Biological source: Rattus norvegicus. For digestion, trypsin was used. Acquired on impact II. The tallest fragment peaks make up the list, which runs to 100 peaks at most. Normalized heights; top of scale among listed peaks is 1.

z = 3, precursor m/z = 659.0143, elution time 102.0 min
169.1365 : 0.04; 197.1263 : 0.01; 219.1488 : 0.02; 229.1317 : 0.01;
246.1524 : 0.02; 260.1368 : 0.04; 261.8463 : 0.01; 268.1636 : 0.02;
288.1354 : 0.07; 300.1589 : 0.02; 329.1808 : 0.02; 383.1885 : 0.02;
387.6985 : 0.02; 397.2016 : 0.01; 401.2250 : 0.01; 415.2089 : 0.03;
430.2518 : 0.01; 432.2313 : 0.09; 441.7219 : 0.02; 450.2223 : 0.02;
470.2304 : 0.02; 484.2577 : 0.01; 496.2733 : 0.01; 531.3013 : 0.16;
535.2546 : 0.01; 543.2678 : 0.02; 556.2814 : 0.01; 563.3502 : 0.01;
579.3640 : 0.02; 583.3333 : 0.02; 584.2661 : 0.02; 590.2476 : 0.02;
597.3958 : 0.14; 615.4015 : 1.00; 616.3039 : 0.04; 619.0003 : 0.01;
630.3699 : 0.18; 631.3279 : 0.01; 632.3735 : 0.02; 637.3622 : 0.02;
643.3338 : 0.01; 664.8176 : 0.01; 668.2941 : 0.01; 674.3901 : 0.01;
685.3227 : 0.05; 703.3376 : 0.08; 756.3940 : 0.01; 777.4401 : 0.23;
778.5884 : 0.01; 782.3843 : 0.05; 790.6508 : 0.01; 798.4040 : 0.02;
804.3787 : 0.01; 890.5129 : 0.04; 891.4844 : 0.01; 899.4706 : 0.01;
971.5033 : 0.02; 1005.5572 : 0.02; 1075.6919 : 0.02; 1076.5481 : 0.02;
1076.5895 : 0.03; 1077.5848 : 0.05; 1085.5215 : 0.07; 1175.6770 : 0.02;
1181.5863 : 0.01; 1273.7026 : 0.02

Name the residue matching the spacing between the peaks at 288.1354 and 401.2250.
For a gap of 113.0896, the match is leucine or isoleucine (L/I), with residue mass 113.0841.

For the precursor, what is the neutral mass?
By the relation M = (m/z − 1.00728) × 3, M is 1974.021 Da.

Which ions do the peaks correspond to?
246.15 [y(2)] | 432.23 [y(3)] | 531.30 [y(4)] | 630.37 [y(5)] | 777.44 [y(6)] | 890.51 [y(7)] | 1005.56 [y(8)] | 1076.59 [y(9)] | 1175.68 [y(10)] | 288.14 [b(2)] | 401.23 [b(3)] | 616.30 [b(5)] | 703.34 [b(6)] | 899.47 [b(8)] | 1085.52 [b(10)] | 229.13 [y(2)-NH3] | 415.21 [y(3)-NH3] | 484.26 [b(4)-H2O] | 685.32 [b(6)-H2O] | 782.38 [b(7)-H2O] | 1181.59 [b(11)-NH3] | 260.14 [a(2)] | 197.13 [int(PV)] | 268.16 [int(PVA)] | 329.18 [int(ITN)] | 383.19 [int(PVAD)] | 496.27 [int(PVADL)]

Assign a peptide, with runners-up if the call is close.
TWITNSPVADLFVVWAR (prob. 99%)